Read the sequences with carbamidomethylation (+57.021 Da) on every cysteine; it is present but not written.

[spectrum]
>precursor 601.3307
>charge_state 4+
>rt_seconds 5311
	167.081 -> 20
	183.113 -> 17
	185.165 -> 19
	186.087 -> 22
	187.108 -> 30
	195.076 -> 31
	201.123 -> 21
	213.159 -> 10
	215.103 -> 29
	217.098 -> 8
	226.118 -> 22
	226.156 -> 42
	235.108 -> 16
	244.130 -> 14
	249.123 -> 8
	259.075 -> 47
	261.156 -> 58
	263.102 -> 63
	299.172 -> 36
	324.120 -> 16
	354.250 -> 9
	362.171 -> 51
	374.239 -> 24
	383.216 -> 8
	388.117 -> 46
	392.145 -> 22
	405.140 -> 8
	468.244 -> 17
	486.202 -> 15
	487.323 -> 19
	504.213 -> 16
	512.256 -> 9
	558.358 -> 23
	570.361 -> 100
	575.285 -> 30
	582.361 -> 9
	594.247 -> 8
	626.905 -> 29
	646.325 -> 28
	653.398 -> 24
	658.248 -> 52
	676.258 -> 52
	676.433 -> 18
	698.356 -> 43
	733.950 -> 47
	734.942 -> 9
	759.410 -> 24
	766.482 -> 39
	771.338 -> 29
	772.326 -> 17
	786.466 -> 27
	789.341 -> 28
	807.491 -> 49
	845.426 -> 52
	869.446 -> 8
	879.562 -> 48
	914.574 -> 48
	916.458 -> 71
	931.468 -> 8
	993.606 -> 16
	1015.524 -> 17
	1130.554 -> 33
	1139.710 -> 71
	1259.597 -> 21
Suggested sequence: QM(+15.99)EVDGIFDVLPKKEVALLNK, very high
Modifications: oxidation on M2; Molecular formula: C108H180N26O33S; Mass error: +0.4 ppm; Matched intensity: 61%; Bonds covered: 14 of 20; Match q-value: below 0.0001; Protein's organism: Streptococcus mutans; Precursor neutral mass: 2401.294 Da; Stretches of unproven order: Q1-E3, D5-G6, P12-K13, E15-V16, N20-K21
Explained peaks: 570.36 -> y10 2+, 1139.71 -> y10, 263.10 -> int(FD), 261.16 -> y2, 658.25 -> b6-H2O, 676.26 -> b6, 362.17 -> int(FDV), 807.49 -> y14 2+, 914.57 -> y8, 733.95 -> y13 2+, 259.08 -> b2-NH3, 388.12 -> b3-NH3, 226.16 -> int(PK), 187.11 -> int(VD-CO), 771.34 -> b7-H2O, 626.91 -> y11 2+, 215.10 -> int(VD), 789.34 -> b7, 786.47 -> y7, 653.40 -> int(PKKEVA), 374.24 -> y3, 558.36 -> y5, 487.32 -> y4, 185.17 -> int(VL-CO), 676.43 -> y12 2+, 772.33 -> b7-NH3, 235.11 -> int(FD-CO), 504.21 -> b4, 486.20 -> b4-H2O, 244.13 -> y2-NH3, 213.16 -> int(VL), 582.36 -> int(PKKEV), 354.25 -> int(PKK), 405.14 -> b3
Looks chimeric with: NALVFEDVAFSVEHAR, 3+, precursor 601.97. Ions: 186.09 -> b2, 299.17 -> b3, 383.22 -> y3, 512.26 -> y4, 698.36 -> y6, 845.43 -> y7, 916.46 -> y8, 1015.52 -> y9, 1130.55 -> y10, 1259.60 -> y11

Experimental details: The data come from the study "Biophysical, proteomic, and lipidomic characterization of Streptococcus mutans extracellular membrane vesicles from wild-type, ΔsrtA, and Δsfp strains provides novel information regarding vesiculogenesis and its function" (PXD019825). The analysed material came from Streptococcus mutans serotype C. Sample conditions: material: cytoplasmic membrane; medium: Terleckyj defined medium; genotype: sfp deletion. Peptides were generated by digestion with trypsin. Instrument | Q Exactive HF.